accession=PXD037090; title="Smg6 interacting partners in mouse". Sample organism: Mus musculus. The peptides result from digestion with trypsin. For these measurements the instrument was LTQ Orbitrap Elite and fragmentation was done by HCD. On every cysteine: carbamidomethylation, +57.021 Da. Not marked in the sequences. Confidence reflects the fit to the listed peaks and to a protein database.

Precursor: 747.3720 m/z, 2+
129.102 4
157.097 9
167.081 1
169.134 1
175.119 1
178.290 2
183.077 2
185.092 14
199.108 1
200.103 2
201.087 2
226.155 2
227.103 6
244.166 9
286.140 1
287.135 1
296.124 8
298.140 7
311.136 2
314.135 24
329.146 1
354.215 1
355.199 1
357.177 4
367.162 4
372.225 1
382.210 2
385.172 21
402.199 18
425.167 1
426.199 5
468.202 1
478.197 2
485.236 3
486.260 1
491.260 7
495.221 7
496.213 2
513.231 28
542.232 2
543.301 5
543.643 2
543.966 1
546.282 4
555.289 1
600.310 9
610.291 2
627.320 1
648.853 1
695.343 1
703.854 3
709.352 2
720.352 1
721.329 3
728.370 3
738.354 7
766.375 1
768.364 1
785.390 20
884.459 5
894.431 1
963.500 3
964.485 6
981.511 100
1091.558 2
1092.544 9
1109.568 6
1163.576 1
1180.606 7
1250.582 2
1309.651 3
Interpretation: SPEAQPVGQGGNQPK (confident)
Modifications: none; Backbone bonds with an ion: 11 of 14; Protein: WD repeat-containing protein 62 (Wdr62, Q3U3T8)
Fragment annotation: [(981.511, "y(10)"), (513.231, "b(5)"), (314.135, "b(3)"), (385.172, "b(4)"), (785.390, "y(8)"), (185.092, "b(2)"), (600.310, "y(6)"), (244.166, "y(2)"), (1092.544, "y(11)-NH3"), (157.097, "a(2)"), (296.124, "b(3)-H2O"), (1180.606, "y(12)"), (495.221, "b(5)-H2O"), (491.260, "y(10)(2+)"), (298.140, "int. PEA"), (227.103, "int. PE"), (1109.568, "y(11)"), (964.485, "y(10)-NH3"), (426.199, "int. PEAQ"), (884.459, "y(9)"), (367.162, "b(4)-H2O"), (357.177, "a(4)"), (129.102, "y(1)-H2O"), (485.236, "a(5)"), (1309.651, "y(13)"), (703.854, "y(14)(2+)"), (728.370, "y(7)"), (709.352, "b(7)"), (200.103, "int. AQ"), (183.077, "int. EA-H2O"), (226.155, "y(2)-H2O"), (201.087, "int. EA"), (311.136, "int. EAQ-H2O"), (382.210, "int. QPVG"), (1250.582, "b(13)"), (286.140, "a(3)"), (768.364, "y(8)-NH3"), (329.146, "int. EAQ"), (199.108, "int. PE-CO"), (1163.576, "y(12)-NH3"), (167.081, "b(2)-H2O"), (354.215, "y(3)-H2O"), (555.289, "y(11)(2+)"), (695.343, "y(14)-NH3(2+)"), (355.199, "y(3)-NH3"), (372.225, "y(3)"), (894.431, "b(9)"), (766.375, "b(8)")]